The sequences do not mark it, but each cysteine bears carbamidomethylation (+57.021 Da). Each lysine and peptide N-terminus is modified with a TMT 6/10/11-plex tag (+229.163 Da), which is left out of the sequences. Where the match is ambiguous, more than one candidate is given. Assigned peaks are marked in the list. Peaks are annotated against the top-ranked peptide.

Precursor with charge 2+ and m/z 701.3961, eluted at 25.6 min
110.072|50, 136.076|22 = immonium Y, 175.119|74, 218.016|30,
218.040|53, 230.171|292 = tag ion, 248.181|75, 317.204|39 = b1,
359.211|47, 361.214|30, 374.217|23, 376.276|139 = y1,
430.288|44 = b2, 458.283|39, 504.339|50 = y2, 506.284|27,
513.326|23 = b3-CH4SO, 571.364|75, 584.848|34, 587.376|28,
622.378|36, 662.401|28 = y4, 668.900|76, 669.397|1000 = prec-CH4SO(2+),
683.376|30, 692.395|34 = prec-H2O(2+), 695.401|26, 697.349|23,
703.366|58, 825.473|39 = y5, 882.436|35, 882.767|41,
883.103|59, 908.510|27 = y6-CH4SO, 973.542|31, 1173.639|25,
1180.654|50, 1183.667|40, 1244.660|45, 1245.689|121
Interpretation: SLM[Oxidation]YSAQK
Certainty: 90%
Modifications: oxidation on M3 | Mass error: +2.6 ppm | Cleavages seen: 6 of 7 | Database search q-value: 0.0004 | Organism: Rattus norvegicus | Neutral mass: 1400.778 Da

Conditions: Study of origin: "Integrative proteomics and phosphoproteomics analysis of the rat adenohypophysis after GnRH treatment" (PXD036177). The sample material stems from Rattus norvegicus. Experimental condition: material: adenohypophysis; multiplexed conditions: negative control and GnRH (gonadorelin) treated. Proteins were cut into peptides with trypsin. Measured on Q Exactive HF (HCD).